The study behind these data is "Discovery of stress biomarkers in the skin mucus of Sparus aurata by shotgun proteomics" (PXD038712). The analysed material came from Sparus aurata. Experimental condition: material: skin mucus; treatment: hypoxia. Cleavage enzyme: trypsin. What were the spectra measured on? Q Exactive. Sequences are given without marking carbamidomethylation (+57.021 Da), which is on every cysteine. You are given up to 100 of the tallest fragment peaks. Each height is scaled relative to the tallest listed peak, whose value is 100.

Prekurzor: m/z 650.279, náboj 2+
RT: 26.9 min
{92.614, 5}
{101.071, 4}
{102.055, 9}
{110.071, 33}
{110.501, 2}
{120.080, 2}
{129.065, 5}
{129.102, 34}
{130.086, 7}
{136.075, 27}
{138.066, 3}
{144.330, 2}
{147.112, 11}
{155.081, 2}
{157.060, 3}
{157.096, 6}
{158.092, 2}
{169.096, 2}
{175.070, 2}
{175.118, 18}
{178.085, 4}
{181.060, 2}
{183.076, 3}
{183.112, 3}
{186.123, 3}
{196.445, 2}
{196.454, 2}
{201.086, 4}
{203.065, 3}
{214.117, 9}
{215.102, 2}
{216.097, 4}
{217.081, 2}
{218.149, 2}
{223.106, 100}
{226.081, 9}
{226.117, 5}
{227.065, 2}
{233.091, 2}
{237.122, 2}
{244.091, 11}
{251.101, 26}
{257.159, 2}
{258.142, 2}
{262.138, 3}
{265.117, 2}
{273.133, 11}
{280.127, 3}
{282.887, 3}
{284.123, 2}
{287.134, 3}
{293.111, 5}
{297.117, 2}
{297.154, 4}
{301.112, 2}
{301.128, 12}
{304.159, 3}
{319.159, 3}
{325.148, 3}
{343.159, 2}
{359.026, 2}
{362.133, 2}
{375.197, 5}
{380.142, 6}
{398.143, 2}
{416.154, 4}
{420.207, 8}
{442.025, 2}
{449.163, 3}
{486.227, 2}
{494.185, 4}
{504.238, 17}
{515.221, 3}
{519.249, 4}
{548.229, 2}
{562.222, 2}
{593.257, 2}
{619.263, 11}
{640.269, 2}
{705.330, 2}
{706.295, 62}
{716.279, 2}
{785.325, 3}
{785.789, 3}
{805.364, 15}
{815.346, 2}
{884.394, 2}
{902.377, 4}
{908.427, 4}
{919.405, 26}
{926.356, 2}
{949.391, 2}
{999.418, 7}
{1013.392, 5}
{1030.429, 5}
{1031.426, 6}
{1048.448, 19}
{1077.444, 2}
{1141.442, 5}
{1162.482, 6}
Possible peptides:
  HYDVSYDTGDK (0.98)
PTMs: none; Chemical formula: C56H78N14O22; Monoisotopic mass: 1298.5415 Da; Matched intensity: 24%; Protein match: Glutamate decarboxylase 3 (gad3, A0A671VKH2); Protein positions: 383-393; Taxon: Sparus aurata; Measured neutral mass: 1298.543 Da; Residues whose order the peaks leave open: S5-D7
Peak labels: 110.071 = H immonium, 129.102 = y1-H2O+, 130.086 = y1-NH3+, 136.075 = Y immonium, 147.112 = y1+, 262.138 = y2+, 273.133 = a2+, 301.128 = b2+, 319.159 = y3+, 398.143 = b3-H2O+, 416.154 = b3+, 420.207 = y4+, 515.221 = b4+, 785.325 = y7+, 884.394 = y8+, 999.418 = y9+, 1162.482 = y10+
Probable second peptide in the scan: SYENVSDEAER (2+, m/z 649.78): 175.118 = y1+, 251.101 = b2+, 304.159 = y2+, 375.197 = y3+, 380.142 = b3+, 494.185 = b4+, 504.238 = y4+, 593.257 = b5+, 619.263 = y5+, 706.295 = y6+, 805.364 = y7+, 919.405 = y8+, 1048.448 = y9+